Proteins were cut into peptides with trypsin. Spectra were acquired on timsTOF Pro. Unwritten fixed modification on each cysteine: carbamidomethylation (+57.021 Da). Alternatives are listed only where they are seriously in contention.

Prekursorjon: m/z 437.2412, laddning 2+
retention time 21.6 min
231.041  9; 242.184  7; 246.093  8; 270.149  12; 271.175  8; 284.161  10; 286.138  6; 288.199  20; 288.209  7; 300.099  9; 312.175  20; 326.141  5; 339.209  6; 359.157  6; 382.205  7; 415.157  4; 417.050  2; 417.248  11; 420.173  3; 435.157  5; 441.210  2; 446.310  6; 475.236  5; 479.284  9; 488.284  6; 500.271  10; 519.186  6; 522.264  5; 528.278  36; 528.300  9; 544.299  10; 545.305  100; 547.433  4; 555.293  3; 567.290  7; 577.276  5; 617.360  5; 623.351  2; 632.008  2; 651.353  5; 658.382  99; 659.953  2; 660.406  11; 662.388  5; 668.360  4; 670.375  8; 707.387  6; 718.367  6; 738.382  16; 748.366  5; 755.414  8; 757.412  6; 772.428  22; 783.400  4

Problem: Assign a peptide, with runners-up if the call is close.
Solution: TNLQELR
ID confidence: 99%

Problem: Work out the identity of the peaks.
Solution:
  288.199 y2
  417.248 y3
  545.305 y4
  658.382 y5
  772.428 y6
  271.175 y2-NH3
  528.278 y4-NH3
  755.414 y6-NH3

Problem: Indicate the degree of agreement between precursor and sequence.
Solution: The mass error is -4.3 ppm, as the calculated m/z is 437.2431.

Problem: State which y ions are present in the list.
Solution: y2, y3, y4, y5 and y6.

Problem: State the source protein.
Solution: SusC/RagA family TonB-linked outer membrane protein (BKM63_18920, A0A1J7BQE2), residues 291 to 297; the same sequence is also encoded elsewhere (other genes: 1).

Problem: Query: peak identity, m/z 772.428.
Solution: Assignment for m/z 772.428: y6, i.e. the last 6 residues (NLQELR), charge 1+.